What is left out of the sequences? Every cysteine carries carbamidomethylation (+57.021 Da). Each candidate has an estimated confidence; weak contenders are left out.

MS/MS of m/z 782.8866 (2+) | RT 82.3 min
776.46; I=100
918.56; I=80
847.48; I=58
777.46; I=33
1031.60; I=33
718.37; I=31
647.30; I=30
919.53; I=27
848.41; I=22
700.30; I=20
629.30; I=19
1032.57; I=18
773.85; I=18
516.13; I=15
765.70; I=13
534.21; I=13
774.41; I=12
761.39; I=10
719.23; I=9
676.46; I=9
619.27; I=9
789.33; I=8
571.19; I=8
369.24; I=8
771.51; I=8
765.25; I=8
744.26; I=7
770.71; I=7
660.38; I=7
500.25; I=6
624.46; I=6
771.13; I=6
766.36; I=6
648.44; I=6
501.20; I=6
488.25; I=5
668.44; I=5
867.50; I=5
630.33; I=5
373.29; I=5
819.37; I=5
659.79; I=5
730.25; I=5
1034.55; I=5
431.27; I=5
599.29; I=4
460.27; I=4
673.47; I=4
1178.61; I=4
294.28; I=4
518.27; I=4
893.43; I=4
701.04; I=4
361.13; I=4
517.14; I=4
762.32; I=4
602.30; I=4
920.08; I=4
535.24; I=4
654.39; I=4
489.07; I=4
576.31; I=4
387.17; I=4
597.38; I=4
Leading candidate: EEAGFIAAPTFQGAR, fairly confident, 90%
Modified residues: none | Cleavages seen: 6 of 14 | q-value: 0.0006 | Observed mass: 1563.759 Da | Order not fixed by the main ion series: E1-G4, P9-F11, Q12-R15
What each peak is: 369.24 b4-H2O; 387.17 b4; 431.27 y4; 516.13 b5-H2O or y10^2; 534.21 b5; 535.24 b5 isotope; 619.27 a6; 629.30 b6-H2O; 647.30 b6; 648.44 b6 isotope; 700.30 b7-H2O; 718.37 b7; 719.23 b7 isotope; 761.39 a8; 771.51 b8-H2O; 773.85 parent-H2O^2; 776.46 y7; 777.46 y7 isotope; 789.33 b8; 847.48 y8; 848.41 y8 isotope; 918.56 y9; 919.53 y9 isotope; 1031.60 y10; 1032.57 y10 isotope; 1178.61 y11

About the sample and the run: The analysed material came from Prymnesium parvum. Conditions of this sample: strain: 12B1; material: lyophilized cell pellet; extract: tryptic peptides (urea/SDS lysate). Cleaved with trypsin. Measured on Orbitrap Fusion (CID). Expect fragment mass errors of up to 0.5 m/z.